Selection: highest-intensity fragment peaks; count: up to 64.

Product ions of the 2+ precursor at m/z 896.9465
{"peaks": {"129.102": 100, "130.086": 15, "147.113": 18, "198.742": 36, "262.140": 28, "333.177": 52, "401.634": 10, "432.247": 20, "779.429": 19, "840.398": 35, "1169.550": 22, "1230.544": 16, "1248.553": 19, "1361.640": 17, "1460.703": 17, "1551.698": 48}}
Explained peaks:
mz,ion
147.113,y1
262.140,y2
333.177,y3
432.247,y4
779.429,y7
1169.550,y10
1551.698,y14
840.398,y15^2
1248.553,b11
1361.640,b12
1460.703,b13
129.102,y1-18
130.086,y1-17
1230.544,b11-18
Possible identities:
  IKEN[Ammonia-loss]GVC[Carbamidomethyl]TEFSLVADK, likely, 70%
Precursor neutral mass: 1791.878 Da

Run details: In terms of species, the sample is from Rattus norvegicus. Recorded for this sample: method: nanoLC-MS/MS, data-dependent acquisition, label-free. Digested with trypsin.